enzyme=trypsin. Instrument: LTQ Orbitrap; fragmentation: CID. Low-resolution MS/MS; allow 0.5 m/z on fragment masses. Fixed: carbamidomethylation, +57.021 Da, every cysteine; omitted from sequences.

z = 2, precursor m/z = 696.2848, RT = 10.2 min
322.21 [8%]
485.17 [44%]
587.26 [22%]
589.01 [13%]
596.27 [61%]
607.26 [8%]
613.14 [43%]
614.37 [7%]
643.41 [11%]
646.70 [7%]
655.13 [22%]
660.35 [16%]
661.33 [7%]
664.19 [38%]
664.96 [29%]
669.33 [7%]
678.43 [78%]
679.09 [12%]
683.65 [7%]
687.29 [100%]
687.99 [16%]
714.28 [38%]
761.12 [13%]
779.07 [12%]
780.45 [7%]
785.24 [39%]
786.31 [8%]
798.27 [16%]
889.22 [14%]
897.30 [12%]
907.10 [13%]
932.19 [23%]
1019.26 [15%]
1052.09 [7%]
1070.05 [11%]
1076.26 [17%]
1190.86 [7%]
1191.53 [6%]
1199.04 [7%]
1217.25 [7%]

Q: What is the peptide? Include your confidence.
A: AEDGSM(+15.99)ATQYM(+15.99)R, 99%

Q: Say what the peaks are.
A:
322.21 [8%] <y2>
485.17 [44%] <y3>
587.26 [22%] <y10-18^2>
589.01 [13%] <b6-18>
596.27 [61%] <y10^2>
607.26 [8%] <b6>
613.14 [43%] <y4>
614.37 [7%] <?>
643.41 [11%] <?>
646.70 [7%] <?>
655.13 [22%] <?>
660.35 [16%] <?>
661.33 [7%] <?>
664.19 [38%] <?>
664.96 [29%] <?>
669.33 [7%] <?>
678.43 [78%] <?>
679.09 [12%] <?>
683.65 [7%] <?>
687.29 [100%] <precursor-18^2>
687.99 [16%] <precursor-17^2>
714.28 [38%] <y5>
761.12 [13%] <b8-18>
779.07 [12%] <b8>
780.45 [7%] <?>
785.24 [39%] <y6>
786.31 [8%] <y6+i>
798.27 [16%] <?>
889.22 [14%] <b9-18>
897.30 [12%] <?>
907.10 [13%] <b9>
932.19 [23%] <y7>
1019.26 [15%] <y8>
1052.09 [7%] <b10-18>
1070.05 [11%] <b10>
1076.26 [17%] <y9>
1190.86 [7%] <?>
1191.53 [6%] <y10>
1199.04 [7%] <?>
1217.25 [7%] <b11>

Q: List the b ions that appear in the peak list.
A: b6, b8, b9, b10 and b11.

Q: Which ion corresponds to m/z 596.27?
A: The ion observed at m/z 596.27 is y10^2. It represents the last 10 residues (DGSMATQYMR), charge 2+.

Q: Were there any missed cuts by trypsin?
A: No missed sites.

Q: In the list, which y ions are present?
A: y2, y3, y4, y5, y6, y7, y8, y9 and y10.